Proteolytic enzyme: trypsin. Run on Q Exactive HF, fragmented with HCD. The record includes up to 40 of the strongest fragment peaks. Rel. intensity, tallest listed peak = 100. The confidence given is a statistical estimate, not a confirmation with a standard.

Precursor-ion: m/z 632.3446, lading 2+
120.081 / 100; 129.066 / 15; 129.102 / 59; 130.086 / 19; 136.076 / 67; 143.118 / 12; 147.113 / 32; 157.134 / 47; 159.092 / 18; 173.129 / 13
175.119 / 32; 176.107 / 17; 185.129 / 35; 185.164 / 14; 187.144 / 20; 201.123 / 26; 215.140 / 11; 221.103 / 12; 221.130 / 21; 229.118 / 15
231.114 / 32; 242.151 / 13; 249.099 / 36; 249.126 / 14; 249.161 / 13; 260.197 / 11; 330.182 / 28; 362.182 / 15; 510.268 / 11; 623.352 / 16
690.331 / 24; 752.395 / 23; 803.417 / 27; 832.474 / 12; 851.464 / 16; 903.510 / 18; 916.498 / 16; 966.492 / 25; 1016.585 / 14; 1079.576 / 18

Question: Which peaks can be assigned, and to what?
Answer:
* 147.113 = y1+ +K
* 260.197 = y2+ +L
* 690.331 = y6+
* 803.417 = y7+ +L
* 916.498 = y8+ +I
* 249.126 = b2+ +FT
* 129.102 = y1-H2O+
* 130.086 = y1-NH3+
* 231.114 = b2-H2O+
* 330.182 = b3-H2O+
* 221.130 = a2+
* 120.081 = immonium F

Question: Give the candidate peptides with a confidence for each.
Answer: FTVILGEDELK, confident

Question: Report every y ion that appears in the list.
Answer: y1, y2, y6, y7 and y8.

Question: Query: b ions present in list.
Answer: b2.

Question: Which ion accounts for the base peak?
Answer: Ion immonium F is the peak at m/z 120.081: the immonium ion of phenylalanine.